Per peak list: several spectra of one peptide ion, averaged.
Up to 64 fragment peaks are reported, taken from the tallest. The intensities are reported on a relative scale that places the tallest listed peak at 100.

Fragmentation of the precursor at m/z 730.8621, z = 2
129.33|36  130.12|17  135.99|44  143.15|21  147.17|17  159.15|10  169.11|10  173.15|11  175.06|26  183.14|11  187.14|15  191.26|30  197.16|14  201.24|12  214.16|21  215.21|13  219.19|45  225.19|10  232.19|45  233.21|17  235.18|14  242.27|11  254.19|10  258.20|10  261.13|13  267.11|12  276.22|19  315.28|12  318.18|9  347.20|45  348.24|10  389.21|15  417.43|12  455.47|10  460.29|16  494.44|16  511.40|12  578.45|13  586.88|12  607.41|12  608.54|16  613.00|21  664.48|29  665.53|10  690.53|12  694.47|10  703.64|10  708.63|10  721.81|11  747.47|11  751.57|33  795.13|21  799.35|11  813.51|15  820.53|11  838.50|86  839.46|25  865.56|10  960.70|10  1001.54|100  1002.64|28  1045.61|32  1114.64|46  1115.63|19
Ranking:
* AFQLYSSGIFDGR	99%
Order taken from the database: A1-F2, F10-D11
Matched peaks: 175.06 is y1 | 232.19 is y2 | 494.44 is y4 | 607.41 is y5 | 664.48 is y6 | 751.57 is y7 | 838.50 is y8 | 1001.54 is y9 | 1114.64 is y10 | 219.19 is b2 | 460.29 is b4 | 214.16 is y2-H2O | 201.24 is b2-H2O | 191.26 is a2 | 347.20 is y3 or b3 | 721.81 is parent-H2O++ | 135.99 is imm(Y) | 665.53 is y6 13C | 839.46 is y8 13C | 1002.64 is y9 13C | 1115.63 is y10 13C

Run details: Organism(s): Zea mays. Fragmentation by HCD. Expect fragment mass errors of up to 0.5 m/z.